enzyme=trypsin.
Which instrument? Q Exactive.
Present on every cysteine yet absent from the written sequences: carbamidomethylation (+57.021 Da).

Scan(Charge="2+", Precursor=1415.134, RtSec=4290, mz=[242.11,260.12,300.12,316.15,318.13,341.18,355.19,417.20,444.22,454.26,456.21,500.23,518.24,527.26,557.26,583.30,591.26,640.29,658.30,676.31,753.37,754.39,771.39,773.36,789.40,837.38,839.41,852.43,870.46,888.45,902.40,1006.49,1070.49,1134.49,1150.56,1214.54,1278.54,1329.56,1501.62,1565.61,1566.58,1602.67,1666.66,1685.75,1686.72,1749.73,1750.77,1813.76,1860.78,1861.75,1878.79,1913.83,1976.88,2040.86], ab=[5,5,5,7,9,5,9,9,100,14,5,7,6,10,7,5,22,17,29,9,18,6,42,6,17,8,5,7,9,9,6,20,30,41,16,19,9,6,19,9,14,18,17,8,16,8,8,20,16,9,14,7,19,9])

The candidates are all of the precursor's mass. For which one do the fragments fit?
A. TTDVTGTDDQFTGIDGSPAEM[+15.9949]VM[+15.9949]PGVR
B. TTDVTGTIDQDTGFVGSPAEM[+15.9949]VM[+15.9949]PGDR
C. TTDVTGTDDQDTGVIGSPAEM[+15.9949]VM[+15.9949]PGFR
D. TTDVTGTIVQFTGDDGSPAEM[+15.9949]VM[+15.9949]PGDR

D = TTDVTGTIVQFTGDDGSPAEM[+15.9949]VM[+15.9949]PGDR.

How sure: 99%
Peak identities: 444.22 y4, 591.26 y5, 1134.49 y10, 1278.54 y12, 1565.61 y15, 1666.66 y16, 2040.86 y19, 318.13 b3, 417.20 b4, 518.24 b5, 676.31 b7, 789.40 b8, 527.26 y5-64, 773.36 y7-64, 902.40 y8-64, 1070.49 y10-64, 1214.54 y12-64, 1501.62 y15-64, 1602.67 y16-64, 1749.73 y17-64, 300.12 b3-18, 500.23 b5-18, 557.26 b6-18, 658.30 b7-18, 771.39 b8-18, 870.46 b9-18, 242.11 int. GSP, 260.12 int. TGT, 316.15 int. TDV